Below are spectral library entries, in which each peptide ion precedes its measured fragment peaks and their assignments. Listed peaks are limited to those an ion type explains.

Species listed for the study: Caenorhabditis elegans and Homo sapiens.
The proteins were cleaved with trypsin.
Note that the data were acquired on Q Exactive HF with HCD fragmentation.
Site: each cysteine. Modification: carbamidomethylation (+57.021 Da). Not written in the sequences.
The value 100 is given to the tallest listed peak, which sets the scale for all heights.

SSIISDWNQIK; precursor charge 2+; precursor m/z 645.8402
101.072 (18) (immonium Q)
129.102 (55) (y1-H2O)
130.087 (38) (y1-NH3)
147.077 (26) (a2)
147.113 (78) (y1)
157.061 (12) (b2-H2O)
159.092 (18) (immonium W)
175.071 (29) (b2)
260.197 (18) (y2)
270.145 (100) (b3-H2O)
288.154 (44) (b3)
371.229 (14) (y3-NH3)
389.147 (12) (internal-SDW)
502.297 (15) (y4)
688.378 (26) (y5)
803.404 (20) (y6)
890.437 (75) (y7)
1003.521 (40) (y8)
Probability: 99%

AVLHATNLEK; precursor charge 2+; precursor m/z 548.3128
84.045 (18) (immonium E-H2O)
84.081 (32) (immonium K-NH3)
86.097 (100) (immonium L/I)
102.055 (29) (immonium E)
110.072 (60) (immonium H)
129.102 (49) (y1-H2O)
130.086 (37) (y1-NH3)
143.118 (52) (a2)
147.113 (49) (y1)
171.113 (48) (b2)
173.092 (12) (internal-AT)
209.106 (11) (internal-HA)
223.155 (13) (internal-LH-CO)
251.150 (21) (internal-LH)
258.145 (19) (y2-H2O)
276.156 (10) (y2)
287.136 (6) (internal-ATN)
393.263 (7) (a4)
406.716 (57) (y7^2)
421.259 (10) (b4)
463.259 (15) (y8^2)
604.332 (14) (y5)
675.368 (33) (y6)
707.381 (9) (b7)
812.430 (18) (y7)
820.465 (8) (b8)
925.503 (11) (y8)
Probability: 99%

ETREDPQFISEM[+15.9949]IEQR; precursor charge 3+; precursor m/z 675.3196
175.119 (86) (y1)
213.088 (20) (b2-H2O)
303.177 (37) (y2)
428.693 (27) (b7^2)
432.221 (24) (y3)
502.229 (27) (b8^2)
545.303 (23) (y4)
613.254 (45) (b5-H2O)
628.341 (25) (y5-CH4SO)
631.276 (53) (b5)
692.338 (26) (y5)
757.382 (21) (y6-CH4SO)
821.374 (18) (y6)
844.417 (100) (y7-CH4SO)
856.380 (90) (b7)
908.415 (79) (y7)
957.498 (24) (y8-CH4SO)
1003.457 (53) (b8)
1021.498 (23) (y8)
Probability: 99%

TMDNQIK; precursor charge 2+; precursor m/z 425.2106
74.061 (76) (a1)
84.045 (34) (immonium Q-NH3)
84.081 (37) (immonium K-NH3)
86.097 (34) (immonium L/I)
87.056 (8) (immonium N)
88.040 (7) (immonium D)
101.072 (40) (immonium Q)
104.053 (28) (immonium M)
129.103 (38) (y1-H2O)
130.087 (42) (y1-NH3)
147.113 (92) (y1)
205.101 (100) (a2)
233.095 (9) (b2)
260.198 (21) (y2)
356.195 (5) (internal-NQI)
358.136 (44) (internal-DNQ)
361.119 (5) (internal-MDN)
370.246 (4) (y3-H2O)
371.230 (9) (y3-NH3)
471.222 (5) (internal-DNQI)
485.273 (5) (y4-NH3)
489.178 (9) (internal-MDNQ)
502.296 (16) (y4)
600.306 (9) (y5-NH3)
617.327 (61) (y5)
748.368 (13) (y6)
Probability: 99%